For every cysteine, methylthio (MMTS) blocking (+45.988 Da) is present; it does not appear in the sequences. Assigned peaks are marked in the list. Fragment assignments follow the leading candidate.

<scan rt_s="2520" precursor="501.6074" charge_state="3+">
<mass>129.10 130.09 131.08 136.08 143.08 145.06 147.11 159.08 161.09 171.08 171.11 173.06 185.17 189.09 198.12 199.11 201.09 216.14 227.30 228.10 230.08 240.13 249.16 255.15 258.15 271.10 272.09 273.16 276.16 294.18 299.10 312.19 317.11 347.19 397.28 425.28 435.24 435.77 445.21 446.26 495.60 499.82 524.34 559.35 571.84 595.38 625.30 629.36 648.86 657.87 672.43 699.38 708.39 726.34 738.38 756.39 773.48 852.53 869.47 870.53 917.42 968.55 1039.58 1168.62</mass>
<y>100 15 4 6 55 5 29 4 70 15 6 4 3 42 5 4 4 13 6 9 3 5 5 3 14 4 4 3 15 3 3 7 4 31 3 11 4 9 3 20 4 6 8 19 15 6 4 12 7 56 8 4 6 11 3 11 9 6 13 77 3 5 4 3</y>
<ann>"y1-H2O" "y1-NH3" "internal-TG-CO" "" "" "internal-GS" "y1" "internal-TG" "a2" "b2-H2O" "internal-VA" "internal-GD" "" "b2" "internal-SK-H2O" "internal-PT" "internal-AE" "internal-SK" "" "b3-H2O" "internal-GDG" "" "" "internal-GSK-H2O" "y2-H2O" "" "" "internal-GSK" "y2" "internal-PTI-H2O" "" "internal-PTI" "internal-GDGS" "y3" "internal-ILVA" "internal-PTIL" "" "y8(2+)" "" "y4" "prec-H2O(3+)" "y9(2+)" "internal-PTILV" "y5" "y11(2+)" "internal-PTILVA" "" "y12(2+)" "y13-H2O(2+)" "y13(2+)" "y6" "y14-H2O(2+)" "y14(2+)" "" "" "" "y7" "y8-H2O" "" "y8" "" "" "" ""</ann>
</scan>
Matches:
#1 STGDGSKPTILVAEK, probability 0.99
Mods: none
Precursor mass error: +1.1 ppm
Protein match: D-3-phosphoglycerate dehydrogenase 1, chloroplastic (PGDH1, O49485)
Position in protein: 55-69

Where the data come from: The sample was sourced from Arabidopsis thaliana. Recorded for this sample: strain: Col-0; material: seedlings, 7-day-old; extract: streptavidin pull-down of biotinylated proteins, on-bead trypsin digest. enzyme=trypsin. Fragmentation was carried out by HCD, with Orbitrap Exploris 480 as the instrument.